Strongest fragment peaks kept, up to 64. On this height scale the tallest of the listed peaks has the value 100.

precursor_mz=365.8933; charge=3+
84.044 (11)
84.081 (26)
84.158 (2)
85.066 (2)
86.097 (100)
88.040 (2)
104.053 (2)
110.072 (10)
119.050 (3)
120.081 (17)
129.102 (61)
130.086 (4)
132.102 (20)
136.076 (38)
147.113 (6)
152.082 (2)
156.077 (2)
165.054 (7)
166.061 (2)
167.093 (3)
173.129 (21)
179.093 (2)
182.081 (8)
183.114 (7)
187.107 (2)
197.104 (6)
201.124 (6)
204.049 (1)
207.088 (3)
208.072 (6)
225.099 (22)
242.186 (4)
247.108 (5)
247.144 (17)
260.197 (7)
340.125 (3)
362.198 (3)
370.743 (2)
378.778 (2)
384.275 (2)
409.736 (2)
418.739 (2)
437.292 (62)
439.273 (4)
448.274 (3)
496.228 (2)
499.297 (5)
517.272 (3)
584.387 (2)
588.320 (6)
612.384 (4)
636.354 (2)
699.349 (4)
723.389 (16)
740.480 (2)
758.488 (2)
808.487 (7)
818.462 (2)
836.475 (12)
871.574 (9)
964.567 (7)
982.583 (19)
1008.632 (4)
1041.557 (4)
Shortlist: {"SHDRVKIKL": "99%"}
Chemical formula: C48H86N16O13
Calculated mass: 1094.6560 Da
Precursor mass error: +1.9 ppm
Cleavages seen: 7 of 8
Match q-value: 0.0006
From protein: Actin-histidine N-methyltransferase (SETD3, Q86TU7)
Location: 333-341
Protein's organism: Homo sapiens
Measured neutral mass: 1094.658 Da
Order taken from the database: V5-K6
Identified fragments:
84.044 (11) none
84.081 (26) immonium K-NH3
84.158 (2) none
85.066 (2) none
86.097 (100) immonium L/I
88.040 (2) immonium D
104.053 (2) none
110.072 (10) immonium H
119.050 (3) none
120.081 (17) none
129.102 (61) none
130.086 (4) none
132.102 (20) y1
136.076 (38) none
147.113 (6) none
152.082 (2) none
156.077 (2) none
165.054 (7) none
166.061 (2) none
167.093 (3) none
173.129 (21) none
179.093 (2) none
182.081 (8) none
183.114 (7) none
187.107 (2) none
197.104 (6) a2
201.124 (6) none
204.049 (1) none
207.088 (3) b2-H2O
208.072 (6) none
225.099 (22) b2
242.186 (4) y2-H2O
247.108 (5) none
247.144 (17) none
260.197 (7) y2
340.125 (3) b3
362.198 (3) b6²⁺
370.743 (2) none
378.778 (2) y6²⁺
384.275 (2) int. RVK
409.736 (2) b7-H2O²⁺
418.739 (2) b7²⁺
437.292 (62) none
439.273 (4) none
448.274 (3) none
496.228 (2) b4
499.297 (5) int. DRVK
517.272 (3) none
584.387 (2) none
588.320 (6) none
612.384 (4) none
636.354 (2) none
699.349 (4) none
723.389 (16) b6
740.480 (2) none
758.488 (2) none
808.487 (7) none
818.462 (2) b7-H2O
836.475 (12) b7
871.574 (9) y7
964.567 (7) b8
982.583 (19) none
1008.632 (4) y8
1041.557 (4) none

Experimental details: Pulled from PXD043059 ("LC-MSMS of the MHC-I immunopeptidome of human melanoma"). Sampled organism(s): Homo sapiens. The sample: extract: MHC class I immunoprecipitated peptides. The samples were not digested with a protease. Recorded on orbitrap.